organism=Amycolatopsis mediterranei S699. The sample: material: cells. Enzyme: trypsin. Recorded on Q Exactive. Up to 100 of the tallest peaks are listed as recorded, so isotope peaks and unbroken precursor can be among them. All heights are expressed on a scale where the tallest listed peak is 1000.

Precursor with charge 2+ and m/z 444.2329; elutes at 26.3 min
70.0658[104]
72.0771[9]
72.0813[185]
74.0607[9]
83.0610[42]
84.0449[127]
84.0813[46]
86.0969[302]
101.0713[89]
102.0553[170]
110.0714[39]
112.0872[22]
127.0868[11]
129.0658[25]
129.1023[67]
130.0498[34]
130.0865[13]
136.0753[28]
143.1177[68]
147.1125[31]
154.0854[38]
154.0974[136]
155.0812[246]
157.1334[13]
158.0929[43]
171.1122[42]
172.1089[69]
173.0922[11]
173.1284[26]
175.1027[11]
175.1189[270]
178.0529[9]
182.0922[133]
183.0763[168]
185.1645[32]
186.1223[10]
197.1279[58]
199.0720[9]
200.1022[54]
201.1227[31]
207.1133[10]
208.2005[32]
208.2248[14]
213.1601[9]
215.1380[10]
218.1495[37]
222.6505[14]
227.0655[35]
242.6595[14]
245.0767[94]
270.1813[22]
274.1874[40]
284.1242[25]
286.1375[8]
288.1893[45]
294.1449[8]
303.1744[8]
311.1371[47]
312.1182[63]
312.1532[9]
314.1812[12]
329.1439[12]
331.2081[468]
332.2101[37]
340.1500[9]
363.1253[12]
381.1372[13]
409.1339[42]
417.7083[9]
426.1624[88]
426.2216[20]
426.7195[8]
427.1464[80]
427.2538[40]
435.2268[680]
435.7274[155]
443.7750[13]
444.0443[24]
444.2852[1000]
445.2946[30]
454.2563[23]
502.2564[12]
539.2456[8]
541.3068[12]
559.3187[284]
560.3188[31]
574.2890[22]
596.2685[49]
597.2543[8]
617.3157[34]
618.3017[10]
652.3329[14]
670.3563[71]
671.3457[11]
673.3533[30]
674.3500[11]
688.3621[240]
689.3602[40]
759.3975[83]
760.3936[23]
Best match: QAEDLGVR (0.99)
Chemical formula: C36H62N12O14; Calculated mass: 886.4508 Da; Mass error: +0.5 ppm; Intensity explained: 62%; Cleavages seen: 7 of 7; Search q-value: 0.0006; From protein: UDP-N-acetylmuramate--L-alanine ligase (murC, A0A9R0P262); Location: 234-241; Protein's organism: Amycolatopsis mediterranei; Neutral mass: 886.451 Da
Ions assigned: y1 175.1189; y2 274.1874; y3 331.2081; y4++ 222.6505; y5 559.3187; y6 688.3621; y7 759.3975; b2 200.1022; b3 329.1439; y1-NH3 158.0929; y3-NH3 314.1812; y5-H2O 541.3068; y6-H2O 670.3563; b2-H2O 182.0922; b2-NH3 183.0763; b3-H2O 311.1371; b3-NH3 312.1182; b4-H2O 426.1624; b4-NH3 427.1464; b5-H2O 539.2456; b6-H2O 596.2685; b6-NH3 597.2543; a1 101.0713; a2 172.1089; precursor-H2O++ 435.2268; int(LG-CO) 143.1177; int(LG) 171.1122; int(ED-H2O) 227.0655; int(ED) 245.0767; int(LGV) 270.1813; int(DLG) 286.1375; immonium V 72.0813; immonium E-H2O 84.0449; immonium L/I 86.0969; immonium E 102.0553; immonium R-NH3 112.0872; y3 isotope 332.2101; precursor-H2O++ isotope 435.7274; y5 isotope 560.3188; y6 isotope 689.3602